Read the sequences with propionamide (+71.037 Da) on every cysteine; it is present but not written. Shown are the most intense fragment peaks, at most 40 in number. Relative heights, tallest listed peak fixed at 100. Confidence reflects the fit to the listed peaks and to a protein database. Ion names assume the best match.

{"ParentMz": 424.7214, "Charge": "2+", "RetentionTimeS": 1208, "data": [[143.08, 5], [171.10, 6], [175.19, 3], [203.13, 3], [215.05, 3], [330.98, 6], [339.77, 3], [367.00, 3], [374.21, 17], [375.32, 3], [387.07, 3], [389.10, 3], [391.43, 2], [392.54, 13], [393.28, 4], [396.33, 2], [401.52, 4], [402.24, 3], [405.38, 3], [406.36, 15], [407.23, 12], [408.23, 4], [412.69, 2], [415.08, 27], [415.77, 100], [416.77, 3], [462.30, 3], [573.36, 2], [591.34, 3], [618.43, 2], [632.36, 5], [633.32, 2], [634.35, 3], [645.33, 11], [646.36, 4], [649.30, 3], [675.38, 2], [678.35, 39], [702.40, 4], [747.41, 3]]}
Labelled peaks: 462.30 = y4 | 591.34 = y5 | 678.35 = y6 | 171.10 = b2 | 387.07 = b4 | 702.40 = b7 | 573.36 = y5-H2O | 143.08 = a2 | 415.77 = prec-H2O^2
Top hit: GLSESEVK
Match probability: 99%
Molecular formula: C35H61N9O15; Theoretical neutral mass: 847.4287 Da; Bonds covered: 4 of 7; Protein match: P-type Ca(2+) transporter (CD630_16370, Q186J2); Taxon: Clostridioides difficile; Measured neutral mass: 847.428 Da

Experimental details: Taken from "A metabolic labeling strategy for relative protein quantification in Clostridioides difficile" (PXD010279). Taxonomy: Clostridioides difficile 630. Experimental condition: strain: 630Δerm; material: cells; extract: cytosolic protein fraction; medium: brain heart infusion (BHI) complex medium; time: late exponential phase; internal standard: 15N-labelled cells grown on 15N-CDCM. The digestion used trypsin. MS2 spectra: CID, acquired on LTQ Orbitrap Velos. Fragment m/z values are accurate only to about 0.5.